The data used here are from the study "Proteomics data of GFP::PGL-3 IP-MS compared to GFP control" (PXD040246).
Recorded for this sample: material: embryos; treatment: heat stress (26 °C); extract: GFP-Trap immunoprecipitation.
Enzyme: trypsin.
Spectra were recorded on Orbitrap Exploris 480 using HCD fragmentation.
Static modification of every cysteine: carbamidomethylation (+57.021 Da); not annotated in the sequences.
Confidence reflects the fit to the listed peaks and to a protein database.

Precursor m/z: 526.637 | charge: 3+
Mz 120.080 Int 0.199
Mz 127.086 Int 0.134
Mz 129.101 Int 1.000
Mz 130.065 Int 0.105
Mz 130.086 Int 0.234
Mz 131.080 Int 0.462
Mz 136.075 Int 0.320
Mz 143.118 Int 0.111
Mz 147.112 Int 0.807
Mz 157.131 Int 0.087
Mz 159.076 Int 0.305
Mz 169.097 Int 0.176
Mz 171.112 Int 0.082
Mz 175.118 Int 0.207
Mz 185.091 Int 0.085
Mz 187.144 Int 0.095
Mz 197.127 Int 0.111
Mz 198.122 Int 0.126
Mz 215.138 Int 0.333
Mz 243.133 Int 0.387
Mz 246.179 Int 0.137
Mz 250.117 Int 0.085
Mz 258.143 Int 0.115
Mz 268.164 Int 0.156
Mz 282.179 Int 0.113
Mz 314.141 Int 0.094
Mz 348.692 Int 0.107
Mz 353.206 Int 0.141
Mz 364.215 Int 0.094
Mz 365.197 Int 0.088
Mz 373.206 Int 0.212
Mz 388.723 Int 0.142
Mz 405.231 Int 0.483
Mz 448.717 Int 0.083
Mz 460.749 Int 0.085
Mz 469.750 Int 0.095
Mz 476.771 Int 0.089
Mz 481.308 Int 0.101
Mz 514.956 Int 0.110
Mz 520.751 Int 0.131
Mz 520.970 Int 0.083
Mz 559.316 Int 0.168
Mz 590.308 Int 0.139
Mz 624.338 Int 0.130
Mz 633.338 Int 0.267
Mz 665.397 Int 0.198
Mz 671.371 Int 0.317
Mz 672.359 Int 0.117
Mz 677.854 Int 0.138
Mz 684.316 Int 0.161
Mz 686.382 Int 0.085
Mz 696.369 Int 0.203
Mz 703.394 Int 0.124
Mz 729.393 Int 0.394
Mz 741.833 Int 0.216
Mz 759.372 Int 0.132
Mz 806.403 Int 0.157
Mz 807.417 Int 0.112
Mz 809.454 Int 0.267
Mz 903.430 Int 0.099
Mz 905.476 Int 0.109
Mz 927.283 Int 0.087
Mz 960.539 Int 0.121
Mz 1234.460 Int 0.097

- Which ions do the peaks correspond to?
  129.101 [y1-H2O], 130.086 [y1-NH3], 147.112 [y1], 197.127 [b4-NH3++], 258.143 [y2-NH3], 282.179 [internal-ALP], 353.206 [b7++], 388.723 [b8++], 481.308 [b5], 520.970 [precursor-NH3+++], 590.308 [y5], 624.338 [y12-H2O++], 633.338 [y12++], 686.382 [y6-NH3], 703.394 [y6], 960.539 [y9]

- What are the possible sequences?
  KALPAHSAVLDSLQK
Confidence in the match: confident

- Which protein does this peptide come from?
  ATP synthase subunit d, mitochondrial (atp-5, Q17763), residues 61 to 75.

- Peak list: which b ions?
  b5, b7 and b8.

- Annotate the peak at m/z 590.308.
  Peak m/z 590.308 -> y5: the last 5 residues (DSLQK), charge 1+.

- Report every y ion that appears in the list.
  y1, y5, y6, y9 and y12.